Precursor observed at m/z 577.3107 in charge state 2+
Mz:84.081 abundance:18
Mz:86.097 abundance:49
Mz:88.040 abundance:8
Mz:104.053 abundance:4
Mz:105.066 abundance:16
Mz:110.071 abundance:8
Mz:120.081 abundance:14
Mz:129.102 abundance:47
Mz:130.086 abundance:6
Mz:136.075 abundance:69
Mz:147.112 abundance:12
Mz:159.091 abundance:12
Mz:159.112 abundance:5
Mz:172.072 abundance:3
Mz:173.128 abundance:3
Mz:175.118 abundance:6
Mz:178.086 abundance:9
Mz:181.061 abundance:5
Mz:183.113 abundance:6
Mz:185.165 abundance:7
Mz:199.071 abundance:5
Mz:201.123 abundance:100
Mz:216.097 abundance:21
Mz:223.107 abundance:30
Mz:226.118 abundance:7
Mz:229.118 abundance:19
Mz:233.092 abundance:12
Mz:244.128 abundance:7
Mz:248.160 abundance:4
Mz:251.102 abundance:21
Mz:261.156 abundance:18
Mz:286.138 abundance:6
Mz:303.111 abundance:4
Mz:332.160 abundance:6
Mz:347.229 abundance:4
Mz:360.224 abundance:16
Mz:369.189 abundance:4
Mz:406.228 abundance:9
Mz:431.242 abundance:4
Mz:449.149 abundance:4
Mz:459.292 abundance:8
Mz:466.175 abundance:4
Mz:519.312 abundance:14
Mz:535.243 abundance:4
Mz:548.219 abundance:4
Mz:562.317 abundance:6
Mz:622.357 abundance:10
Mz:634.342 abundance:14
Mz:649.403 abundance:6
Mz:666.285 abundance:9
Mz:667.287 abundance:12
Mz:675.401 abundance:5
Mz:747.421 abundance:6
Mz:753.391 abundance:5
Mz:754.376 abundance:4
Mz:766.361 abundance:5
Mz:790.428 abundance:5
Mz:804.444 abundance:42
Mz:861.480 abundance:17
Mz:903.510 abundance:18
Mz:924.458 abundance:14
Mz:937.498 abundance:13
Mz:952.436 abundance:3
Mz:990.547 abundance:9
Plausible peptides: {"YSVGLDIGTTK": "99%"}
Molecular formula: C51H84N12O18 | Intensity explained: 49% | Cleavages seen: 9 of 10 | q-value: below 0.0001 | Neutral mass: 1152.607 Da
Marked peaks: immonium K-NH3 (84.081); immonium L/I (86.097); immonium D (88.040); y1-H2O (129.102); y1-NH3 (130.086); immonium Y (136.075); y1 (147.112); a2 (223.107); int. SVG-H2O (226.118); b2-H2O (233.092); int. SVG (244.128); y2 (248.160); b2 (251.102); int. GLD (286.138); b3-H2O (332.160); y4 (406.228); y5 (519.312); y6 (634.342); y7 (747.421); y8 (804.444); y9 (903.510); y10 (990.547)

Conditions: Source organism: Maribacter sp. MAR_2009_72. The study asks how particle-associated Maribacter strains degrade laminarin without a canonical polysaccharide utilization locus. Maribacter sp. MAR_2009_72 was grown on limiting casamino acids alone or with added laminarin, glucose or galactose, in triplicate cultures, and whole-cell proteomes were compared. enzyme=trypsin. The peptide ions were fragmented by HCD; the mass spectrometer was Q Exactive HF.